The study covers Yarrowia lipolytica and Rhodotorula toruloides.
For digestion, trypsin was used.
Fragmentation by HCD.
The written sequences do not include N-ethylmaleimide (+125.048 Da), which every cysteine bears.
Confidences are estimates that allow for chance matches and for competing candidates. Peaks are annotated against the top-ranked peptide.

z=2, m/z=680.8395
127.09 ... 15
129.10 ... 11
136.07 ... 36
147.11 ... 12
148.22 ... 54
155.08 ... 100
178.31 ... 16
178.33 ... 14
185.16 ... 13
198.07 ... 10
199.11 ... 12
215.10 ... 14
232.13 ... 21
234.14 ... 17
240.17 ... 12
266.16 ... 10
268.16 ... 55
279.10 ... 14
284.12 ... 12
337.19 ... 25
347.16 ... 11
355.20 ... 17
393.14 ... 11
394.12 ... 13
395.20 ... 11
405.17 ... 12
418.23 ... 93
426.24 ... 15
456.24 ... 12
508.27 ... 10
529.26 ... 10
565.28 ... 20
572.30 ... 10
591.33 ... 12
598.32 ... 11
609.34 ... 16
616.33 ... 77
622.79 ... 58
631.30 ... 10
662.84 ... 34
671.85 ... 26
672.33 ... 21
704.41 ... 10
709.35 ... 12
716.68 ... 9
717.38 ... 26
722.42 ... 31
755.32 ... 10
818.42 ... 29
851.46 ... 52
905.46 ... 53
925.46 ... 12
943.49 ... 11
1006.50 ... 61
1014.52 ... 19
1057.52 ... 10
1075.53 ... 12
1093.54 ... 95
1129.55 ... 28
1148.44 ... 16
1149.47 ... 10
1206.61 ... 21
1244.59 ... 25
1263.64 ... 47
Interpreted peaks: b7 = 851.46, immonium Y = 136.07, b6 = 722.42, b9 = 1129.55, prec-H2O++ = 671.85, y2 = 232.13, prec-NH3++ = 672.33, b9++ = 565.28, b8 = 1014.52, b5 = 609.34, b7++ = 426.24, y2-NH3 = 215.10, b5-H2O = 591.33, y3 = 347.16, b3 = 395.20, internal YDN = 393.14, b6-H2O = 704.41, b2 = 266.16
Peptide matches:
#1 KHETILEYDNV [50%]
#2 KHETIIEYDNV [50%]
I/L variants: identical fragment masses.
Precursor neutral mass: 1359.664 Da